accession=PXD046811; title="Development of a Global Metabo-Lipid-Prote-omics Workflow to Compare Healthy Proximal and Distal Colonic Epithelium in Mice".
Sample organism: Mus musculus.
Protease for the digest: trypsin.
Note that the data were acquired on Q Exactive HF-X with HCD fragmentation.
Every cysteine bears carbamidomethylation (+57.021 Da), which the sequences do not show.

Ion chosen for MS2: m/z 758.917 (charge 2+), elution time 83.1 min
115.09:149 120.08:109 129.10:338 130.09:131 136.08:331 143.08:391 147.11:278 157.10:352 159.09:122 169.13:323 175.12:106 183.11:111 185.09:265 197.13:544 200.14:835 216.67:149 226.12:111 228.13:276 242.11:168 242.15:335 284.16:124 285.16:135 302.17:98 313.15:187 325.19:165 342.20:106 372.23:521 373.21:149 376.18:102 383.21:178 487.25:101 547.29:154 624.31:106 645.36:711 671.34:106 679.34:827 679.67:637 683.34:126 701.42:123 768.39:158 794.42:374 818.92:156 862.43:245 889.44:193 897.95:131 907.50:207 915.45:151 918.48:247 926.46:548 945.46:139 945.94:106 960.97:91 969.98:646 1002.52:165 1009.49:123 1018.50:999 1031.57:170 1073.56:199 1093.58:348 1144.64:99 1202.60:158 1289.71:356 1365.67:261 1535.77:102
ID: NLPVWIGLHDPQK
Reliability: 0.99
Next best: none found
PTMs: none
Formula: C71H109N19O18
Calculated mass: 1515.8198 Da
Cleavages seen: 9 of 12
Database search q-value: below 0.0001
Protein: Regenerating islet-derived protein 4 (Reg4, Q9D8G5)
Position in protein: 88-100
Taxon: Mus musculus
Measured neutral mass: 1515.819 Da
Residues whose order the peaks leave open: N1-L2, G7-L8, P11-Q12
Labelled peaks:
200.14  a2
645.36  y11++
372.23  y3
794.42  y7
1289.71  y11
1093.58  y9
129.10  y1-H2O
147.11  y1
228.13  b2
907.50  y8
383.21  internal PVW
325.19  b3
547.29  y9++
130.09  y1-NH3
159.09  W immonium
624.31  y5
487.25  y4